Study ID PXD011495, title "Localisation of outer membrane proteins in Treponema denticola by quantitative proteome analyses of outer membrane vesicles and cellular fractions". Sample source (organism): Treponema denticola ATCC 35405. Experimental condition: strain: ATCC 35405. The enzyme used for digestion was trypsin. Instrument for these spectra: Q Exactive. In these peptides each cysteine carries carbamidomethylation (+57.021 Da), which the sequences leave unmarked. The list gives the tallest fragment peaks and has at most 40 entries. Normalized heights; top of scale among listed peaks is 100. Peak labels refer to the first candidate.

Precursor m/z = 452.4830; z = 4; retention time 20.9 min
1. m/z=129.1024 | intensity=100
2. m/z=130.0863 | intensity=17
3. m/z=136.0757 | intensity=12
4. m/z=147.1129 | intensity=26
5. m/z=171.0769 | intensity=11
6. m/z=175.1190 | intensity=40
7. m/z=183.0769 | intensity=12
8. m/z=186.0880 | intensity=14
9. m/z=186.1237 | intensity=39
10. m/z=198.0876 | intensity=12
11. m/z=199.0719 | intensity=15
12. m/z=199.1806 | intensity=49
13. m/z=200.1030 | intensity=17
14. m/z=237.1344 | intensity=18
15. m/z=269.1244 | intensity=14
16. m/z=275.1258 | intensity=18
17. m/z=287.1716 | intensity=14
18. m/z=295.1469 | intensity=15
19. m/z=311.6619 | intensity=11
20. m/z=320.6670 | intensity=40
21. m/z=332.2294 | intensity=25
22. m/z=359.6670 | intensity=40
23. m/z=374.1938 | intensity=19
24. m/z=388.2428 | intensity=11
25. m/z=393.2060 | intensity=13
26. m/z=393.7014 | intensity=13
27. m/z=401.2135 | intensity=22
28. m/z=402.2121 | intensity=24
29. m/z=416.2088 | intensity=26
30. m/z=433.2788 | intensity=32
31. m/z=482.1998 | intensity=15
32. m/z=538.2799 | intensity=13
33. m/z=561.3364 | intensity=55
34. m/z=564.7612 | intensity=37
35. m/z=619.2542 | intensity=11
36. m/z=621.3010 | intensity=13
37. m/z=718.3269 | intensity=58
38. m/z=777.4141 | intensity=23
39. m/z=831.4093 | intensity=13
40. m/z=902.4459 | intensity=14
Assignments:
ion	m/z
y1-18	129.1024
b6	718.3269
y6	561.3364
b6(2+)	359.6670
y4	433.2788
y1	147.1129
b7(2+)	416.2088
y3	332.2294
y8	777.4141
b3	374.1938
b2	237.1344
y1-17	130.0863
int(HTNE)	482.1998
b5(2+)	295.1469
int(TGK)	287.1716
b8	902.4459
b7	831.4093
Interpretation: VHHTNEIAQSEGATGKK
Confidence in the match: 99%
Modifications: none
Chemical formula: C75H123N25O27
Error: +0.5 ppm
Share of listed intensity explained: 53%
Bond coverage: 11 of 16
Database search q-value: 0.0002
Protein: Cysteine--tRNA ligase (cysS, Q73RJ6)
Location: 246-262